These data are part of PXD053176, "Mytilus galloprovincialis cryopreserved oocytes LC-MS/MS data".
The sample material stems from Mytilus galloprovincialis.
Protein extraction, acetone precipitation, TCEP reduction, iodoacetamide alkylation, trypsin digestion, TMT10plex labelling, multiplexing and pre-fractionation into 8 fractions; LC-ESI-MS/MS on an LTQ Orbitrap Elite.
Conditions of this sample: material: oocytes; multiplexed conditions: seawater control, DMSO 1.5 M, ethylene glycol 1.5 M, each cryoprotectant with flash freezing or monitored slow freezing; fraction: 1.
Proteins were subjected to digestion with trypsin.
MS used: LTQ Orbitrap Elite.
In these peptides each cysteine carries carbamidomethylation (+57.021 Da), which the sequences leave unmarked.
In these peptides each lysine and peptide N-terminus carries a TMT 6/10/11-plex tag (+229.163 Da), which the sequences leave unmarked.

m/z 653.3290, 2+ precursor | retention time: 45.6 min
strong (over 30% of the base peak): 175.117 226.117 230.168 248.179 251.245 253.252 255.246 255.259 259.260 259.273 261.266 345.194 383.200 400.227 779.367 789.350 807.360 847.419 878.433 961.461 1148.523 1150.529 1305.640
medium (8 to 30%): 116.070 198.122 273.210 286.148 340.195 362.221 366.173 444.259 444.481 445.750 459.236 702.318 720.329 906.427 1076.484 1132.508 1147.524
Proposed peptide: N(+0.98)NSSSSVPQR [confident]
Molecular formula: C49[13C]4H89N16[15N]O21; Share of listed intensity explained: 49%; Protein: Sushi domain-containing protein (MGAL_10B057412, A0A8B6FE60); Location: 556-565; Taxon: Mytilus galloprovincialis; Precursor neutral mass: 1304.643 Da; Order taken from the database: P8-Q9
Peak annotations: 175.117: y(1) | 230.168: cleaved tag | 286.148: y(2)-NH3 | 345.194: b(1) | 383.200: y(3)-NH3 | 400.227: y(3) | 459.236: b(2) | 702.318: b(5)-H2O | 720.329: b(5) | 779.367: a(6) | 789.350: b(6)-H2O | 807.360: b(6) | 847.419: y(8) | 878.433: a(7) | 906.427: b(7) | 961.461: y(9) | 1305.640: p